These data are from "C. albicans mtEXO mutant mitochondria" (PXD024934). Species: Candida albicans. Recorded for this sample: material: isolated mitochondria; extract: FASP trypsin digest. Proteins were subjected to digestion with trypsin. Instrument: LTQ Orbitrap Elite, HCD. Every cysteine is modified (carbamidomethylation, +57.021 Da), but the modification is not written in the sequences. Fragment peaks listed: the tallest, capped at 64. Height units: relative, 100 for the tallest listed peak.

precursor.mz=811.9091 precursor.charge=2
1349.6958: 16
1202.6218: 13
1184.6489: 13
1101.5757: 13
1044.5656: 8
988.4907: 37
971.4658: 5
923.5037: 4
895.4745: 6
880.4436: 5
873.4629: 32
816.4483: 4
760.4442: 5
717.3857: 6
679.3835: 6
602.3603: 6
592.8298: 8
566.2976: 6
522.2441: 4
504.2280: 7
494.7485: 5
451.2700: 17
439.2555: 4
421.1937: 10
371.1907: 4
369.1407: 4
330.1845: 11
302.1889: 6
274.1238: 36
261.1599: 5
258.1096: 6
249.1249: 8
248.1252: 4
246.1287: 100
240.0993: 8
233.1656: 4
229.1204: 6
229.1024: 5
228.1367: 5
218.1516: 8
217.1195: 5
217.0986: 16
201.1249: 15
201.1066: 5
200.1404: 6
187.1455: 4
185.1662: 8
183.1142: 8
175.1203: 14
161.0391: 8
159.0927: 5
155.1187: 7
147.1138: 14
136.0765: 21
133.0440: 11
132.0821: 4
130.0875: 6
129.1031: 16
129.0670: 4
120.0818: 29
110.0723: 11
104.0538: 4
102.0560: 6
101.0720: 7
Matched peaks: 175.1203: y(1)+ +R | 451.2700: y(3)+ +YI | 566.2976: y(4)+ +D | 679.3835: y(5)+ +L | 816.4483: y(6)+ +H | 873.4629: y(7)+ +G | 988.4907: y(8)+ +N[Deamidated] | 494.7485: y(8)++ | 1101.5757: y(9)+ +L | 1202.6218: y(10)+ +T | 1349.6958: y(11)+ +F | 274.1238: b(2)+ +CI | 421.1937: b(3)+ +F | 522.2441: b(4)+ +T | 971.4658: y(8)-NH3+ | 504.2280: b(4)-H2O+ | 133.0440: a(1)+ | 246.1287: a(2)+ | 201.1249: internal LN[Deamidated]-CO | 229.1204: internal LN[Deamidated] | 233.1656: internal IF-CO | 249.1249: internal FT | 261.1599: internal IF | 110.0723: imm. H | 120.0818: imm. F | 136.0765: imm. Y
Best hit: CIFTLN[Deamidated]GHLDYIR
ID confidence: 0.99
Molecular formula: C73H111N19O21S
Calculated monoisotopic mass: 1621.7923 Da
Precursor error: +7.0 ppm
Intensity explained: 62%
Precursor neutral mass: 1621.804 Da
Order not shown by the fragments: C1-I2, Y11-I12